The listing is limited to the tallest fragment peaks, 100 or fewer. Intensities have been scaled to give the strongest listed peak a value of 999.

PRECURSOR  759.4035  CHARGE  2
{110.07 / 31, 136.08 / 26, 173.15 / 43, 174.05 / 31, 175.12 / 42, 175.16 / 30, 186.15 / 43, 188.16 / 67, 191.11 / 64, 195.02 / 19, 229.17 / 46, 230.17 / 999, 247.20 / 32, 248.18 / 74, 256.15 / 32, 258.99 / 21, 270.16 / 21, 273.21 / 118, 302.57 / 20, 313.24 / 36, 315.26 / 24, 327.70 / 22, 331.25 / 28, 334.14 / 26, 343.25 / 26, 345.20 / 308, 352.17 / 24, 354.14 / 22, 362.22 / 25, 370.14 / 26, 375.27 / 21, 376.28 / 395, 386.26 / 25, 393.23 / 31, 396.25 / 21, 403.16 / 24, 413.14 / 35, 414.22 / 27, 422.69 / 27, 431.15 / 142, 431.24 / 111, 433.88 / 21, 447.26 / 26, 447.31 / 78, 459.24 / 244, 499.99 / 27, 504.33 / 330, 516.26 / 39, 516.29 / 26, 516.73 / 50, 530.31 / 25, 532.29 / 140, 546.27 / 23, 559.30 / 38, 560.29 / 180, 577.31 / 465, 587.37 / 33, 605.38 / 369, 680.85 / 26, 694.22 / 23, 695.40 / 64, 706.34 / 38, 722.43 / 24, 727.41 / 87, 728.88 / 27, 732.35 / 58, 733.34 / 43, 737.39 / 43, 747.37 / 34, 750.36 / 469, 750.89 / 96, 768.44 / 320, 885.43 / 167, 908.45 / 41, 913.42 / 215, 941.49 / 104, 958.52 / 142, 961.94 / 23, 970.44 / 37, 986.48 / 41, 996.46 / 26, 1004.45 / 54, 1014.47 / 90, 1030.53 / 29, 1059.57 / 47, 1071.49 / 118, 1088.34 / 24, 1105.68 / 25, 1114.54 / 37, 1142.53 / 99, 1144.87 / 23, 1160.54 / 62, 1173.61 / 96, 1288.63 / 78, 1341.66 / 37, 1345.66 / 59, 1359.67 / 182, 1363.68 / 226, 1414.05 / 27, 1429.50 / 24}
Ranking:
* [+229.1629]-DNTW[+3.9949]YTGAK[+229.1629] (confidence 0.90)
Modifications: a TMT 6/10/11-plex tag on the N-terminus, oxidation to kynurenine on W4 and a TMT 6/10/11-plex tag on K9 | Precursor error: -0.2 ppm | Matched intensity: 61% | Backbone bonds with an ion: 8 of 8 | Measured neutral mass: 1516.792 Da
Labelled peaks:
- Imm-Y, 136.08
- tag ion, 230.17
- b1, 345.20
- int. W[+3.9949]Y, 354.14
- y1, 376.28
- a2, 431.24
- y2, 447.31
- b2, 459.24
- y3, 504.33
- a3, 532.29
- b3, 560.29
- y4-H2O, 587.37
- y4, 605.38
- b4-H2O, 732.35
- b4-NH3, 733.34
- b4, 750.36
- precursor-NH3²⁺, 750.89
- y5, 768.44
- a5, 885.43
- b5, 913.42
- y6-NH3, 941.49
- y6, 958.52
- a6, 986.48
- b6-H2O, 996.46
- b6, 1014.47
- y7, 1059.57
- b7, 1071.49
- a8, 1114.54
- b8, 1142.53
- y8, 1173.61

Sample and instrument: Enzymatic digestion was performed using trypsin. Measurements were performed with Orbitrap Fusion Lumos as the instrument.